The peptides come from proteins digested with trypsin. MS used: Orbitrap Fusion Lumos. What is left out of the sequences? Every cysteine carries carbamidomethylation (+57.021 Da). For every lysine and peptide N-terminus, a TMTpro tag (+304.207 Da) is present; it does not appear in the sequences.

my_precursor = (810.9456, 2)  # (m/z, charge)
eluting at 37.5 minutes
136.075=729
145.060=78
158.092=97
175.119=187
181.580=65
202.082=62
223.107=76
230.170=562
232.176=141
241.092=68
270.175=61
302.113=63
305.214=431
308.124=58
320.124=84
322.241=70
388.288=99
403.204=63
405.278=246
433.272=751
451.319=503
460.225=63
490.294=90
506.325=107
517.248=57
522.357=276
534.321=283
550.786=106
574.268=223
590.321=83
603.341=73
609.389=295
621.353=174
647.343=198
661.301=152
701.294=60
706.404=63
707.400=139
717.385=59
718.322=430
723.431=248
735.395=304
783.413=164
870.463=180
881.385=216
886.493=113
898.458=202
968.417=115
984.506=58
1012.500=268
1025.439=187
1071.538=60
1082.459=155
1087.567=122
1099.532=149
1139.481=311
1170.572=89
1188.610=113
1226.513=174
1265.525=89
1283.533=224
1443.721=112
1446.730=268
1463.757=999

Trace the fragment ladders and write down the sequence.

Precursor at m/z 810.9456 and 2+, hence neutral mass 1619.877 Da.

The y ladder begins at 19.018 (water plus a proton) and is read from the C-terminus:
y1 451.319: +432.301 = K(+304.21)
y2 522.357: +71.038 = A
y3 609.389: +87.032 = S
y4 723.431: +114.042 = N
y5 886.493: +163.062 = Y
y7 1087.567: +201.074 = possibly N + S (order not shown)
y8 1188.610: +101.043 = T
From the final y ion to the full peptide (MH+): 432.27 = Q with the terminal +304.21

Series: b; read from: N-terminus; start: a proton (1.007):
b1 433.272: +432.265 = Q with the terminal +304.21
b2 534.321: +101.049 = T
b3 621.353: +87.032 = S
b4 735.395: +114.042 = N
b5 898.458: +163.063 = Y
b6 1012.500: +114.042 = N
b7 1099.532: +87.032 = S
b8 1170.572: +71.040 = A
Subtract the last b ion from the whole peptide (MH+, less water): 432.30 = K(+304.21)

matched_peptide = QTSNYNSAK; calculated_mass = 1619.876 Da.

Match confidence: 99%
Assignments:
136.075: imm(Y)
202.082: internal SN
305.214: cleaved tag
405.278: a(1)
433.272: b(1)
451.319: y(1)
506.325: a(2)
522.357: y(2)
534.321: b(2)
603.341: b(3)-H2O
609.389: y(3)
621.353: b(3)
706.404: y(4)-NH3
707.400: a(4)
717.385: b(4)-H2O
723.431: y(4)
735.395: b(4)
870.463: a(5)
886.493: y(5)
898.458: b(5)
984.506: a(6)
1012.500: b(6)
1071.538: a(7)
1087.567: y(7)
1099.532: b(7)
1170.572: b(8)
1188.610: y(8)